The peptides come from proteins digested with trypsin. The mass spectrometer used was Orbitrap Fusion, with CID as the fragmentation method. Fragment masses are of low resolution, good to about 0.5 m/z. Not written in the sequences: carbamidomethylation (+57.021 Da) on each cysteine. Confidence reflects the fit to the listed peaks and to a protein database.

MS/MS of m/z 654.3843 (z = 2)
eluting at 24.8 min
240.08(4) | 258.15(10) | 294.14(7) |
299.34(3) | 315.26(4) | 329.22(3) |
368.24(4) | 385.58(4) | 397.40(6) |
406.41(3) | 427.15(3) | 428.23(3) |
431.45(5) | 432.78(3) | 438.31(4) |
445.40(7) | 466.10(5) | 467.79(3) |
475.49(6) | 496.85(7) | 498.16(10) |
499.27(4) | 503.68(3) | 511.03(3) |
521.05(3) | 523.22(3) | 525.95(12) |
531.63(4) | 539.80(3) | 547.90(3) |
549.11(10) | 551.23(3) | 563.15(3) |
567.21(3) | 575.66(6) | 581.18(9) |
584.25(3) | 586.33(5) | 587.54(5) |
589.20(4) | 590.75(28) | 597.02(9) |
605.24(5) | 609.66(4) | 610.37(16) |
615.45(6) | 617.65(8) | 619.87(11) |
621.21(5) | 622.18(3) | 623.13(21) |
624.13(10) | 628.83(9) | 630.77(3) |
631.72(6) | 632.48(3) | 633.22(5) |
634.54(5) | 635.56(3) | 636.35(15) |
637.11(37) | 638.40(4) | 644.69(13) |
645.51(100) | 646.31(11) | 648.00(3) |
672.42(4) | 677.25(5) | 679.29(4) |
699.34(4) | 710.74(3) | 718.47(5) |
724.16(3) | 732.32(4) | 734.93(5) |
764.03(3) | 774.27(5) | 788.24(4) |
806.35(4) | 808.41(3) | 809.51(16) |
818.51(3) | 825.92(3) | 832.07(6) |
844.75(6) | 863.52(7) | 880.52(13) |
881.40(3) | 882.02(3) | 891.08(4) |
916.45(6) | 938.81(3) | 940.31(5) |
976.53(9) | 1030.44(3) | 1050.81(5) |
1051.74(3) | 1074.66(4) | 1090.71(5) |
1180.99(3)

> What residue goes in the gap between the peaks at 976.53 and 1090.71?
The interval measures 114.18 and matches asparagine (N), residue mass 114.04.

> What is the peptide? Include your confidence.
KEGIAHQVLNAK
Confidence: confident

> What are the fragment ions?
b2-H2O 240.08 | b2 258.15 | y4 445.40 | y10(2+) 525.95 | y11(2+) 590.75 | b6 636.35 | parent-H2O(2+) 645.51 | y6 672.42 | y7 809.51 | y8 880.52 | y8 isotope 881.40 | b9 976.53 | b10 1090.71

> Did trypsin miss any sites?
The count is 1, after K1.